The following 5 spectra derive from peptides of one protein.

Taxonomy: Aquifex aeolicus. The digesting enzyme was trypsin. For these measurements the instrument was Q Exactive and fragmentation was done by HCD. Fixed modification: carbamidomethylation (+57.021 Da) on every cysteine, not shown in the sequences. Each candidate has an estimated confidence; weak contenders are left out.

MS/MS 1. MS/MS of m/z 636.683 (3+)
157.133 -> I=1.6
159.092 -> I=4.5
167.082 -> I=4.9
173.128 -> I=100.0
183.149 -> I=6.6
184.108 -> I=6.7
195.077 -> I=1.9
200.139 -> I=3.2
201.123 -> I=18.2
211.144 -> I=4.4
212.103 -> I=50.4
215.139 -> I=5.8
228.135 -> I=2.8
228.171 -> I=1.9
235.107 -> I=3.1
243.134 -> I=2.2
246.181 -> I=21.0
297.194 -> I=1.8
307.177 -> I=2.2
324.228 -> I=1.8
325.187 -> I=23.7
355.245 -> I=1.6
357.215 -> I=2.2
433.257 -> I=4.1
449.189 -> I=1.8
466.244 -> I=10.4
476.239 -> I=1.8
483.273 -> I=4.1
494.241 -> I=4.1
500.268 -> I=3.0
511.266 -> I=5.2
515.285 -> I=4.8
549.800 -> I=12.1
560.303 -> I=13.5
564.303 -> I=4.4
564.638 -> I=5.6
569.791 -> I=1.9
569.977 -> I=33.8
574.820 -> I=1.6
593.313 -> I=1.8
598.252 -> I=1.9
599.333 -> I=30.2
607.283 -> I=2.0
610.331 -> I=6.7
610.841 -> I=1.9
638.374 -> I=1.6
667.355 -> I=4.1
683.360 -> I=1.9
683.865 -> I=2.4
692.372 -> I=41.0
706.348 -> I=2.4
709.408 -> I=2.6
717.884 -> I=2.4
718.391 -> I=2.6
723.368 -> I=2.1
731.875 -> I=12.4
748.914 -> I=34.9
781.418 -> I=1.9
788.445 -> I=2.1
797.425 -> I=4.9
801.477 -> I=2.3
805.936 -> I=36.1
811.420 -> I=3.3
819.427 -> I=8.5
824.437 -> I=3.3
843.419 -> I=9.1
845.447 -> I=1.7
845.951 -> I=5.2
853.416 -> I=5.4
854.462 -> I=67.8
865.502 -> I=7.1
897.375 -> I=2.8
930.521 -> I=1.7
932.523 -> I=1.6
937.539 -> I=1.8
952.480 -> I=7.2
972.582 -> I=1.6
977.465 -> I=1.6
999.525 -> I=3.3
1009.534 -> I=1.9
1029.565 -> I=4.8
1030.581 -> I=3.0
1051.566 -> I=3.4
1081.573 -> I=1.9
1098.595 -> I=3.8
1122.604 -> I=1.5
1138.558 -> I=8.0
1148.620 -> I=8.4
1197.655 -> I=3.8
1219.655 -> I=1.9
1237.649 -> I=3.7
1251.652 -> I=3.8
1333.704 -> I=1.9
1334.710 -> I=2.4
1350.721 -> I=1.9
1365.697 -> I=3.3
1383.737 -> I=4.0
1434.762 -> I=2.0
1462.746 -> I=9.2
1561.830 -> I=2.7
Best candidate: SIPNLWVVRPADANEVK
Confidence: almost certain, 99%
What each peak is:
159.092  imm. W
173.128  a2
183.149  int(IP-CO)
184.108  int(PN-CO)
200.139  int(NL-CO)
201.123  b2
211.144  int(IP)
212.103  int(PN)
228.135  int(NL)
228.171  y2-H2O
246.181  y2
325.187  int(IPN)
355.245  int(VVR)
357.215  y3-H2O
500.268  y9^2
511.266  int(PNLW)
549.800  y10^2
560.303  y5
569.977  y15^3
599.333  y11^2
610.331  int(PNLWV)
683.865  y12-NH3^2
692.372  y12^2
748.914  y13^2
797.425  y14-NH3^2
805.936  y14^2
843.419  y8
845.951  y15-NH3^2
854.462  y15^2
999.525  y9
1081.573  y10-NH3
1098.595  y10
1197.655  y11
1383.737  y12

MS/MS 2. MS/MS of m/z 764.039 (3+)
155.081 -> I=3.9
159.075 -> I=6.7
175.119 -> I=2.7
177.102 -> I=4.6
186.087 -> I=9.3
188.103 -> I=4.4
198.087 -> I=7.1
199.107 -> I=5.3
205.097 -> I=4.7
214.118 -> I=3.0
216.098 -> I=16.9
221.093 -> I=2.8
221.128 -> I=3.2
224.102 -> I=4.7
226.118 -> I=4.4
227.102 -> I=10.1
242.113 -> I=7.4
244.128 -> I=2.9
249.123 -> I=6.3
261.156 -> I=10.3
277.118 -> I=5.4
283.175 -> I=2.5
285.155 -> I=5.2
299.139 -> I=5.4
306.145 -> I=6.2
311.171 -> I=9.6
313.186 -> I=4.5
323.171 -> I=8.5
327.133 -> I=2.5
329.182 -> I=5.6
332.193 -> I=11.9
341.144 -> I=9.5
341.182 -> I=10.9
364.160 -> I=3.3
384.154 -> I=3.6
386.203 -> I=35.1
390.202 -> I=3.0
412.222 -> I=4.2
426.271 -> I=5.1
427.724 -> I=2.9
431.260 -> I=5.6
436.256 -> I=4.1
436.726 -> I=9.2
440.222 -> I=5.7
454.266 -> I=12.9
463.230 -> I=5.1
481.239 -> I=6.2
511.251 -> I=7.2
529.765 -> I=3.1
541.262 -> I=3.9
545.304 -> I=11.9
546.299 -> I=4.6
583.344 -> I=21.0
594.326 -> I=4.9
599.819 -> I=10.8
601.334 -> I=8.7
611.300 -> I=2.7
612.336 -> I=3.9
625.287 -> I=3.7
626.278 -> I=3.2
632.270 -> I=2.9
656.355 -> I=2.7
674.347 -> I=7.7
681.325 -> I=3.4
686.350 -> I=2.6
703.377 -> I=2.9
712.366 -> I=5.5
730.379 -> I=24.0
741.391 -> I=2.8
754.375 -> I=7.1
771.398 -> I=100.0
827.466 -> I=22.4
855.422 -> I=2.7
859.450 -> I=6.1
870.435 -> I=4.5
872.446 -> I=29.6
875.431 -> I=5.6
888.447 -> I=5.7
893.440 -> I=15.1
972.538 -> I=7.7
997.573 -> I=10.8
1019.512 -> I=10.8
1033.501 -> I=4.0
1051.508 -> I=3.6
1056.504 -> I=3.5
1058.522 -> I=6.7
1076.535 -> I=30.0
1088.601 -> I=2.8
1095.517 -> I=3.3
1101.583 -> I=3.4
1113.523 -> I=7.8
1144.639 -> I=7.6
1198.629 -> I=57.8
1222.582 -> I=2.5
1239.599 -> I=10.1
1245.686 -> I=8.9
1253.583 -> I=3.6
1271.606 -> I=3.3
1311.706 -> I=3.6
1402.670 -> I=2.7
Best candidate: SAPGSVLFEYYGFTPENVANK
Confidence: highly likely, 95%
What each peak is:
155.081  int(PG)
159.075  b2
177.102  int(GF-CO)
186.087  int(AN)
199.107  int(TP)
205.097  int(GF)
214.118  int(NV)
221.093  int(YG)
221.128  int(FT-CO)
224.102  int(PGS-H2O)
226.118  int(APG)
227.102  int(PE)
242.113  int(PGS)
244.128  y2-NH3
249.123  int(FT)
261.156  y2
277.118  int(FE)
285.155  int(NVA)
299.139  int(YY-CO)
306.145  int(GFT)
327.133  int(YY)
332.193  y3
341.144  int(PEN)
341.182  int(PGSV)
384.154  int(YYG)
386.203  y7^2
390.202  int(LFE)
427.724  y8-H2O^2
431.260  y4
436.726  y8^2
454.266  int(PGSVL)
481.239  b6-H2O
511.251  int(PENVA)
529.765  y10-H2O^2
545.304  y5
594.326  b7-H2O
601.334  int(PGSVLF)
611.300  y11-H2O^2
612.336  b7
674.347  y6
741.391  b8-H2O
754.375  y7-NH3
771.398  y7
855.422  y8-NH3
870.435  b9-H2O
872.446  y8
888.447  b9
1019.512  y9
1033.501  b10-H2O
1051.508  b10
1058.522  y10-H2O
1076.535  y10
1222.582  y11-NH3
1239.599  y11
1253.583  b12-H2O
1402.670  y12
Apparently also in the isolation window: NTLPELEALLEER, 2+, precursor 763.91. Ions: y1 175.119, b2 216.098, b3 329.182, y7 859.450, y8 972.538, y9 1101.583, y10 1198.629, y11 1311.706

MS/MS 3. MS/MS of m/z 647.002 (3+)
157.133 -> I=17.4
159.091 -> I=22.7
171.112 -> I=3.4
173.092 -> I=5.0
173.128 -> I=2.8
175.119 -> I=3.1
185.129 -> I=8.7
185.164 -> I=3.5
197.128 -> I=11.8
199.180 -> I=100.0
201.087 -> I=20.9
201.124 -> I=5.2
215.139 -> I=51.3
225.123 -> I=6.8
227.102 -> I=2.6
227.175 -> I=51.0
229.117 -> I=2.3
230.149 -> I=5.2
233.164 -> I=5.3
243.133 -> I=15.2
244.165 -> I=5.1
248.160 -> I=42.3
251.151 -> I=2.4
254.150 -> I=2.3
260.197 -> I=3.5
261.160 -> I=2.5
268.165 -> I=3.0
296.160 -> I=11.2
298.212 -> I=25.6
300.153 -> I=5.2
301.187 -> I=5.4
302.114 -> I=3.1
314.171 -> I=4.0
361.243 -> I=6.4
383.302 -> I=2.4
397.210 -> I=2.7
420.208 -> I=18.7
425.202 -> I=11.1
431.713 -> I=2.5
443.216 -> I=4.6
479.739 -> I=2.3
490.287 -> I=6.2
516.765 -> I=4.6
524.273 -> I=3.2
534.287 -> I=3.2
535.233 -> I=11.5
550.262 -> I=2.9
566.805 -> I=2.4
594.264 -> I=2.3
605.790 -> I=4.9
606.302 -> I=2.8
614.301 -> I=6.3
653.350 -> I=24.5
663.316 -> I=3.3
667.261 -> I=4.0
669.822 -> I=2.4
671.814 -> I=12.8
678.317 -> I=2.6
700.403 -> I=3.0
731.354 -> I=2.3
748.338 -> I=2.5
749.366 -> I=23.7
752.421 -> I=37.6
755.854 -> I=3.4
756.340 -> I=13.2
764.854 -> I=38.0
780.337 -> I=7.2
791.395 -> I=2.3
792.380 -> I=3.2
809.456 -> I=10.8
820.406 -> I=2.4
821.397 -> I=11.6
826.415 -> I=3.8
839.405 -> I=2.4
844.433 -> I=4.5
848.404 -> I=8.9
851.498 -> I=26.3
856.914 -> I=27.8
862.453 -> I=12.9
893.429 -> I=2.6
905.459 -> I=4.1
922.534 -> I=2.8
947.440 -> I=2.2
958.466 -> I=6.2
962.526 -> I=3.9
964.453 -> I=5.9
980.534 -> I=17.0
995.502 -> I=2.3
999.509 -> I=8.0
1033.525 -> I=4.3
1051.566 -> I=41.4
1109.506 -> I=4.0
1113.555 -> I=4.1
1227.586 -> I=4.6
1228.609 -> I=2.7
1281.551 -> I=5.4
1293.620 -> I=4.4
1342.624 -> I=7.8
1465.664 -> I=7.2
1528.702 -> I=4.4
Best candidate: LIAIWDNNHITIDGDTK
Confidence: almost certain, 99%
What each peak is:
157.133  int(IA-CO)
159.091  imm. W
173.092  y3-H2O^2
185.129  int(IA)
197.128  int(IT-H2O)
199.180  a2
201.124  int(ID-CO)
215.139  int(IT)
227.175  b2
229.117  int(ID)
230.149  y2-H2O
248.160  y2
251.151  int(HI)
298.212  b3
302.114  int(WD)
420.208  y4
535.233  y5
605.790  y11-NH3^2
614.301  y11^2
671.814  y12^2
731.354  y7-H2O
749.366  y7
755.854  y13-H2O^2
756.340  y13-NH3^2
764.854  y13^2
821.397  y14^2
844.433  y8-H2O
848.404  y15-NH3^2
856.914  y15^2
862.453  y8
999.509  y9
1113.555  y10
1227.586  y11
1342.624  y12
1528.702  y13

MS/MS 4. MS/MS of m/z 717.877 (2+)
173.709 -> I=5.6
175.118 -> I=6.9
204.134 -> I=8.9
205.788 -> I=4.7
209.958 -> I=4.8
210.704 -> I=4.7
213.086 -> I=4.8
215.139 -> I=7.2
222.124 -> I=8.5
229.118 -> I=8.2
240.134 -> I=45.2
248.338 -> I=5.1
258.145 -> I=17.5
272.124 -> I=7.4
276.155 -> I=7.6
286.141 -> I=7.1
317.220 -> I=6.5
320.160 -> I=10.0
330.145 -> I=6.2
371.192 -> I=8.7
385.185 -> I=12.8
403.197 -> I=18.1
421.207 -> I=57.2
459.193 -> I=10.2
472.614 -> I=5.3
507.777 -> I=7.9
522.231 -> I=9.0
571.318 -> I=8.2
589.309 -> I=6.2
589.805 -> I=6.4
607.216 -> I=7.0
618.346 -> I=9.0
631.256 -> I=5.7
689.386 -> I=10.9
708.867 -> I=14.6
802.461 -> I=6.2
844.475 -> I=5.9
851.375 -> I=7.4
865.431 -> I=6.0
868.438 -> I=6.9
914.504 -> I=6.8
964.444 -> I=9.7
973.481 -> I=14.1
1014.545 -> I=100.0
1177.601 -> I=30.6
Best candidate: EKYPDLAQTLEK
Confidence: almost certain, 99%
What each peak is:
213.086  int(PD)
215.139  int(TL)
229.118  int(DL)
240.134  b2-H2O
258.145  b2
276.155  y2
403.197  b3-H2O
421.207  b3
507.777  y9^2
589.309  y10^2
618.346  y5
689.386  y6
708.867  p-H2O^2
802.461  y7
1014.545  y9
1177.601  y10

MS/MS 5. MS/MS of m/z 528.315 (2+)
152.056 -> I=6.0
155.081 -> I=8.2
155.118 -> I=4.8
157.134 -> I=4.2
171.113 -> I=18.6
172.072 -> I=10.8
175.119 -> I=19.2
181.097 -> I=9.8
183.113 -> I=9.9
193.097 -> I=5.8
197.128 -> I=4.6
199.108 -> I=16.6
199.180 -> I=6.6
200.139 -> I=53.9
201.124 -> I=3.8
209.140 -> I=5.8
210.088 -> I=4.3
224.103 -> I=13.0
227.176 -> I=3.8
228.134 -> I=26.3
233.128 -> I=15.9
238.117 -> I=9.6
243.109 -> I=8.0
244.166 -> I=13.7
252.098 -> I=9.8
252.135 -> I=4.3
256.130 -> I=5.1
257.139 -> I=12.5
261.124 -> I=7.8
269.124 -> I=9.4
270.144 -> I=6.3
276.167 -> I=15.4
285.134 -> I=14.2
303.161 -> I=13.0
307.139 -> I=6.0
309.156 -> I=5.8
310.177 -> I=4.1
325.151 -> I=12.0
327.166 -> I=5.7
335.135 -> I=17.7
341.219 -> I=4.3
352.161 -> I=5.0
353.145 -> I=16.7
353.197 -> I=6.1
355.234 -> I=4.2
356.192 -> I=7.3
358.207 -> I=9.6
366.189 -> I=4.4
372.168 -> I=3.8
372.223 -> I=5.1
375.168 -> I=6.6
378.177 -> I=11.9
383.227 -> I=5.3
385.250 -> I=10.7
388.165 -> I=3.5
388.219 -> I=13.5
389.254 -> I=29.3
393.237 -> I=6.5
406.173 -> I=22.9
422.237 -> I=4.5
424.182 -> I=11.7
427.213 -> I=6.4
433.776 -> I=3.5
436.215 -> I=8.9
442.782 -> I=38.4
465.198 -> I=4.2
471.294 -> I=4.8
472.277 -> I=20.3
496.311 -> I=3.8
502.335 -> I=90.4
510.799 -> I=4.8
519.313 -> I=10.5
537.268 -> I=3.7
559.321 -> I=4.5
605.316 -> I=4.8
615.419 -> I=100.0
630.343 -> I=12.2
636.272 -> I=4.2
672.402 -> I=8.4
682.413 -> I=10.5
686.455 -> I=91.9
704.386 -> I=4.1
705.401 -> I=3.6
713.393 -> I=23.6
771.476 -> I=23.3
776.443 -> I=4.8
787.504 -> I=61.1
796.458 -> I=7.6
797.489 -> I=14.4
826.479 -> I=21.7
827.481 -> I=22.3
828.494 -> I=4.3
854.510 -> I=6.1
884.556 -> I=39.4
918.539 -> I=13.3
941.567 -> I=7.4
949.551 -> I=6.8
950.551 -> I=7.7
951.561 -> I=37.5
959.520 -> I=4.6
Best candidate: NGPTAIILTR
Confidence: almost certain, 99%
What each peak is:
155.081  int(GP)
171.113  int(PT-CO)
172.072  b2
175.119  y1
181.097  int(PT-H2O)
199.108  int(PT)
199.180  int(II-CO)
227.176  int(II)
238.117  int(GPT-H2O)
252.098  b3-NH3
252.135  int(PTA-H2O)
256.130  int(GPT)
269.124  b3
270.144  int(PTA)
276.167  y2
327.166  int(GPTA)
352.161  b4-H2O
353.145  b4-NH3
372.223  y3-NH3
383.227  int(PTAI)
385.250  y7-H2O^2
389.254  y3
424.182  b5-NH3
433.776  y8-H2O^2
442.782  y8^2
471.294  y9^2
496.311  int(PTAII)
502.335  y4
519.313  p-H2O^2
537.268  b6-NH3
615.419  y5
686.455  y6
787.504  y7
884.556  y8
Apparently also in the isolation window: NLINQLNPK, 2+, precursor 527.31. Ions: b2 228.134, y2 244.166, b3 341.219, y3 358.207, y6 713.393, y7 826.479

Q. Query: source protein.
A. Transketolase (tkt, O67642).

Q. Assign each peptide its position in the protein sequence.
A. LIAIWDNNHITIDGDTK (208-224), EKYPDLAQTLEK (345-356), SIPNLWVVRPADANEVK (507-523), NGPTAIILTR (534-543), SAPGSVLFEYYGFTPENVANK (662-682).

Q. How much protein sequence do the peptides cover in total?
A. The covered part amounts to 77 of 689 residues (11%).